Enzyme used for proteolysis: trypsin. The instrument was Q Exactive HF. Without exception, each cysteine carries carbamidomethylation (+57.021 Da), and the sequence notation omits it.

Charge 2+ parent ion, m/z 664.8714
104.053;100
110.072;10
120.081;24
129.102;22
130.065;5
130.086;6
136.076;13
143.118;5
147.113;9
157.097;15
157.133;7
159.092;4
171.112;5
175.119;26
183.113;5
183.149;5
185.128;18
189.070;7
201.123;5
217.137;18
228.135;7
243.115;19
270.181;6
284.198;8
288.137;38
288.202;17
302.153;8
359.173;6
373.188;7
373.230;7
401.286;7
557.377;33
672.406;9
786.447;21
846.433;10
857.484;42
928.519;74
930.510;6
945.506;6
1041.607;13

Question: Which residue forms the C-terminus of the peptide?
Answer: Arginine, written R.

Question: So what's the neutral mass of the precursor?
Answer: 1327.728 Da, found by subtracting 1.00728 from the m/z and multiplying the difference by 2.

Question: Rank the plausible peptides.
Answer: VGMIAANDGVLLR, probability 99%

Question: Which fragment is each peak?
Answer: {"104.053": "immonium M", "129.102": "a2", "157.097": "b2", "157.133": "internal IA-CO", "175.119": "y1", "185.128": "internal IA", "189.070": "internal GM", "270.181": "internal GVL", "288.137": "b3", "288.202": "y2", "302.153": "internal GMI", "373.188": "internal GMIA", "401.286": "y3", "557.377": "y5", "672.406": "y6", "786.447": "y7", "857.484": "y8", "928.519": "y9", "1041.607": "y10"}

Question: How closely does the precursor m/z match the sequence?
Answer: Calculated m/z: 664.8714; error: 0.0 ppm.

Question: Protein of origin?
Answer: Uncharacterized protein (LOC100782137, I1MFU1), residues 114 to 126 (other genes whose proteins hold it: 2).

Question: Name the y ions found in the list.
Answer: y1, y2, y3, y5, y6, y7, y8, y9 and y10.

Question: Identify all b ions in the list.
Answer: b2 and b3.